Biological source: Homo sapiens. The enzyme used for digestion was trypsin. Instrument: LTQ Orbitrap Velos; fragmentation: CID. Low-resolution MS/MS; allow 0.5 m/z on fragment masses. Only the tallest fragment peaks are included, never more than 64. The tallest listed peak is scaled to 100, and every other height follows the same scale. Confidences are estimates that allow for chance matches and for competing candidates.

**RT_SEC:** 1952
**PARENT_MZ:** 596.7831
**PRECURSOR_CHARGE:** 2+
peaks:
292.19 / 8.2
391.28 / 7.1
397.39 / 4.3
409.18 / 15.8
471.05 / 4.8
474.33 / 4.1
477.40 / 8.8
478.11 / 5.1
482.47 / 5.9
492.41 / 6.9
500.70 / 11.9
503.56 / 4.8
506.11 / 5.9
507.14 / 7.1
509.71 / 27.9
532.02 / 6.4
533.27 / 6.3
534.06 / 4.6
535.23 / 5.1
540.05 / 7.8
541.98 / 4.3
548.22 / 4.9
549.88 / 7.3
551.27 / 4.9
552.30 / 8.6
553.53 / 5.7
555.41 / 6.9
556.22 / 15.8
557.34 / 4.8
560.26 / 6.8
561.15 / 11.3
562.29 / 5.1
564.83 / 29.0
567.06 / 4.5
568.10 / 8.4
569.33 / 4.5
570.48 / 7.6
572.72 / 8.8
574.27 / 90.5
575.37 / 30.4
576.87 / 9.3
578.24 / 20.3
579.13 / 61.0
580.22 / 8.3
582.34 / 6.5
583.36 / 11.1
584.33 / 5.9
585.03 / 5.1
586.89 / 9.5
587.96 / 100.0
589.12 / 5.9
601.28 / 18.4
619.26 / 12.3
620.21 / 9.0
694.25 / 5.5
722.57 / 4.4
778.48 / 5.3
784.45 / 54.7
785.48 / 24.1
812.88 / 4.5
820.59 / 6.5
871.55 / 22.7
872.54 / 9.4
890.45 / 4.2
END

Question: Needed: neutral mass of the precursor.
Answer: In daltons, 1191.552, from (m/z − 1.00728) × 2.

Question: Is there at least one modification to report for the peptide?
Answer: Yes, list oxidation on M3.

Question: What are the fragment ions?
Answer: {"b4": 409.18, "y4": 477.40, "y5": 574.27, "y5 M+1": 575.37, "p-H2O(2+)": 587.96, "b6-H2O": 601.28, "b6": 619.26, "y7": 784.45, "y7 M+1": 785.48, "y8": 871.55, "y8 M+1": 872.54}

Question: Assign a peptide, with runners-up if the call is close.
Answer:
1. SSM[Oxidation]SPLPSQSR 0.99

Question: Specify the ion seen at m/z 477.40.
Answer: At m/z 477.40 the ion is y4, which denotes the last 4 residues (SQSR), charge 1+.

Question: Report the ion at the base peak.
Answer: m/z 587.96: p-H2O(2+), the whole peptide after loss of water.

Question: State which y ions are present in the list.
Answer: y4, y5, y7 and y8.